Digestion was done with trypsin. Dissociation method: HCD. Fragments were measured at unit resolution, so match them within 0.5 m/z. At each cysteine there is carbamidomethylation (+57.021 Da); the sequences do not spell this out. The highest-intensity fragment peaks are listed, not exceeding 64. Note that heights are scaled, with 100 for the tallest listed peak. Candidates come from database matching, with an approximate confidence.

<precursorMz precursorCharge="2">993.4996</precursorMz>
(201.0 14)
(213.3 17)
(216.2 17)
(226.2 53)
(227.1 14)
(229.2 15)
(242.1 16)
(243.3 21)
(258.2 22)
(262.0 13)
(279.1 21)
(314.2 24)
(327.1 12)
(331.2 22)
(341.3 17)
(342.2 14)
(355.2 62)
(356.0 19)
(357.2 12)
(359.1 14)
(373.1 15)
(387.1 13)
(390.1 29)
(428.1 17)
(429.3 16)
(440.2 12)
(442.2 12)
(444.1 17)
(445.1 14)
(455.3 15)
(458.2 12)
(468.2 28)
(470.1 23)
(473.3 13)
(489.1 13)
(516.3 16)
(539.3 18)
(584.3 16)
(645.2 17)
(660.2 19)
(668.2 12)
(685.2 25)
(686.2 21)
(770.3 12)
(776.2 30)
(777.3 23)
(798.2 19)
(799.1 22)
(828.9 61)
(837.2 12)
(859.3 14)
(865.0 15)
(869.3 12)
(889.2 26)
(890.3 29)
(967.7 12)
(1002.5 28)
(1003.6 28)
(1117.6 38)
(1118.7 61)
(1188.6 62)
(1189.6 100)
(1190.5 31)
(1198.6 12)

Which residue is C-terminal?
Arginine (R).

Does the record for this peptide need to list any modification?
No reportable modification.

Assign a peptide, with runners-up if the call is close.
- TNDPQEIADLLMEEVIR | very strong

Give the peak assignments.
216.2 b2
314.2 b3-NH3
331.2 b3
387.1 y3
428.1 b4
516.3 y4
645.2 y5
668.2 b6-NH3
685.2 b6
770.3 a7
776.2 y6
798.2 b7
828.9 y14^2
869.3 b8
1002.5 y8
1117.6 y9
1188.6 y10